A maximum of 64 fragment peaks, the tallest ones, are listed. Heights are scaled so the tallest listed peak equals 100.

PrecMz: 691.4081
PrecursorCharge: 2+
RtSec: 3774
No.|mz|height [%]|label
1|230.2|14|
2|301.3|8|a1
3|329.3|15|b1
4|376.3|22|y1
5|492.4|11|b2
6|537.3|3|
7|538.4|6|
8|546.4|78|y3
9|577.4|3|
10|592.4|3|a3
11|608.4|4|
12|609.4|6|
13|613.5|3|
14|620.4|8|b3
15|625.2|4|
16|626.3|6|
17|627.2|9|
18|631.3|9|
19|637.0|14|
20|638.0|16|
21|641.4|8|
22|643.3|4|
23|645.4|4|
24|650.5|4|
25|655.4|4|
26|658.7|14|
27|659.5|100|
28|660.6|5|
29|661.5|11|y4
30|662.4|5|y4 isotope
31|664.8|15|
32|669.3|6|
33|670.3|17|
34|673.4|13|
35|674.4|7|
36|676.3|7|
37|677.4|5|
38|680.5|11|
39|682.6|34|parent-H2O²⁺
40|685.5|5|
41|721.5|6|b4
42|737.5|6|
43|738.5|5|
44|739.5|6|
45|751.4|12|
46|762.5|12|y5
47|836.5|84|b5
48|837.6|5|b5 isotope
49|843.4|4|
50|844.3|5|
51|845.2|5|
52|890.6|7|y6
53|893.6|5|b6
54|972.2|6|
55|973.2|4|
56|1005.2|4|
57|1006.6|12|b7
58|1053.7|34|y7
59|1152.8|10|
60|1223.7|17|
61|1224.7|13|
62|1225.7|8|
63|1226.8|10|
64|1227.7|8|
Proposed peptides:
* (tmt)-VYQTDGLK(tmt) [0.99]
PTMs: a TMT 6/10/11-plex tag on the N-terminus and a TMT 6/10/11-plex tag on K8; Molecular formula: C57[13C]8H106N12[15N]2O18; Error: -0.2 ppm; Cleavages seen: 7 of 7; Residues whose order the peaks leave open: none

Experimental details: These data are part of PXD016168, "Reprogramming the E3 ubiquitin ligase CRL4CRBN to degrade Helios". Taxon: Homo sapiens. The proteins underwent trypsin digestion. Recorded with CID fragmentation (instrument: Orbitrap Fusion Lumos). Fragment tolerance: 0.5 m/z.